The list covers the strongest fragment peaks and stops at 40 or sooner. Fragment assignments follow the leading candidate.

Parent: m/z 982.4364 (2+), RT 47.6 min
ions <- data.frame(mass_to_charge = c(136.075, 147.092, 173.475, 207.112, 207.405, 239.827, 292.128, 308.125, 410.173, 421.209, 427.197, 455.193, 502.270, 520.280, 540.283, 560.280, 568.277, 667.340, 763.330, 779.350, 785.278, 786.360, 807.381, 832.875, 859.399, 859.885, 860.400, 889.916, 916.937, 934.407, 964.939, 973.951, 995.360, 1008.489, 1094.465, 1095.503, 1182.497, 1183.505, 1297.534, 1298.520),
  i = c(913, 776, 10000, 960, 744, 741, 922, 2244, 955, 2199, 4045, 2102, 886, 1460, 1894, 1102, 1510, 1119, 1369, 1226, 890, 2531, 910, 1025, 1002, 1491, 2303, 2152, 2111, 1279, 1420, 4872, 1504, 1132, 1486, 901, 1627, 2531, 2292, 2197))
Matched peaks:
y6: 763.330
y10: 1182.497
y11 +D: 1297.534
b3 +FSG: 292.128
b4 +Y: 455.193
b5 +L: 568.277
b6 +V: 667.340
a2: 207.112
a4: 427.197
a5: 540.283
imm(Y): 136.075
Leading candidate: FSGYLVDGSFQHYC(cam)VAN
Confidence in the match: 90%
Modifications: carbamidomethylation on C14 | Monoisotopic mass: 1962.8570 Da | Precursor error: +0.6 ppm | Intensity explained: 26% | Bonds covered: 6 of 16 | Observed mass: 1962.858 Da | Order taken from the database: F1-G3, G8-Q11, H12-N17

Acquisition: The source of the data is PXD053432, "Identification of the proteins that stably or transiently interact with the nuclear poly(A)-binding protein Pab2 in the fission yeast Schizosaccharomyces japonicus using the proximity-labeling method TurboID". The biological material was derived from Schizosaccharomyces japonicus. Sample details: material: vegetative cells; genotype: parental strain (untagged); treatment: no bait (parental control); extract: streptavidin enrichment of biotinylated proteins. The sample was digested using trypsin. Fragmentation by HCD; spectra measured on Orbitrap Fusion.